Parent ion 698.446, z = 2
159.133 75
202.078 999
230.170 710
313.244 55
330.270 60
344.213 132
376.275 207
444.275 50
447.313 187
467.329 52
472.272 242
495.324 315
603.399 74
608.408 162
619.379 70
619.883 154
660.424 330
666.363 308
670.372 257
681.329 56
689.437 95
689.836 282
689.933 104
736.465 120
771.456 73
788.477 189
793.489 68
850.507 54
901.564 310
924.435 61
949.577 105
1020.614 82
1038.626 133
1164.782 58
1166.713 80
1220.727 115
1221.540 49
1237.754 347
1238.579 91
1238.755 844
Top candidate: K[TMT6plex]HLQGGVAK[TMT6plex]
How sure: 65%
Next best: [TMT6plex]-KHLQGGVAK[TMT6plex] (confidence 30%)
The site of the modification is ambiguous.
Fragment matches for the first candidate:
intact tag	230.170
a1	330.270
y1	376.275
y2	447.313
a2	467.329
b2	495.324
y4	603.399
b3	608.408
y5	660.424
precursor-H2O++	689.437
precursor-NH3++	689.933
b4	736.465
y6-NH3	771.456
y6	788.477
b5	793.489
b6	850.507
y7	901.564
b7	949.577
b8	1020.614
y8	1038.626

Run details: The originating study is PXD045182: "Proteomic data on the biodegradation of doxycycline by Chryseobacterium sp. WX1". The sample comes from Chryseobacterium sp. P567. Sample details: strain: WX1; material: cells; time: 24 h; medium: doxycycline degradation medium. Protein digestion was performed with trypsin. Which instrument and fragmentation? Orbitrap Exploris 480 and HCD.